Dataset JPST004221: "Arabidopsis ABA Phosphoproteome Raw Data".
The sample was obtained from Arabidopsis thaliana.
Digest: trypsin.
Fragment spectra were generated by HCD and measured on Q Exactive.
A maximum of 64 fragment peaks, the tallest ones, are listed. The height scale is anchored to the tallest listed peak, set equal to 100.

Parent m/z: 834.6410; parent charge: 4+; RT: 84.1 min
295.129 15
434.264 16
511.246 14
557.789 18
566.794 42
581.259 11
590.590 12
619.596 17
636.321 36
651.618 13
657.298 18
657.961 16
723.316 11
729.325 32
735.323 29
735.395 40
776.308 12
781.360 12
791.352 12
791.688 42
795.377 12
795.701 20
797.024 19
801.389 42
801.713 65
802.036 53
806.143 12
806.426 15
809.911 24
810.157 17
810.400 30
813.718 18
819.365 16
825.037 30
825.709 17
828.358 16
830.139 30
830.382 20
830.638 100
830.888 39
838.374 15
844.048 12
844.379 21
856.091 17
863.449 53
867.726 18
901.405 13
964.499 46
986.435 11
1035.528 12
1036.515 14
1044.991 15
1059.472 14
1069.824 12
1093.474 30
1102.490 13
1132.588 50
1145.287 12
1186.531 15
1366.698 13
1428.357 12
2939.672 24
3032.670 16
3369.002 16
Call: KTDGSTT(+79.97)PAYAHGQHHSIFSPATGAVSDSSLK (30%); or KTDGS(+79.97)TTPAYAHGQHHSIFSPATGAVSDSSLK (20%); or KTDGSTTPAY(+79.97)AHGQHHSIFSPATGAVSDSSLK (15%); or KTDGST(+79.97)TPAYAHGQHHSIFSPATGAVSDSSLK (10%)
These differ only in where the modification sits.
Fragment matches (top candidate): [(434.264, "y4"), (636.321, "y6"), (735.395, "y7"), (806.426, "y8"), (863.449, "y9"), (964.499, "y10"), (1035.528, "y11"), (1132.588, "y12"), (566.794, "y12^2+"), (1366.698, "y14"), (1069.824, "y31^3+"), (590.590, "b16^3+"), (619.596, "b17^3+"), (657.298, "b18^3+"), (1102.490, "b20^2+"), (735.323, "b20^3+"), (1186.531, "b22^2+"), (791.352, "b22^3+"), (825.037, "b23^3+"), (844.048, "b24^3+"), (867.726, "b25^3+"), (557.789, "y12-H2O^2+"), (1093.474, "b20-H2O^2+"), (810.157, "p-H3PO4^4+"), (830.139, "p-H2O^4+"), (830.382, "p-NH3^4+"), (844.379, "b24^3+ isotope")]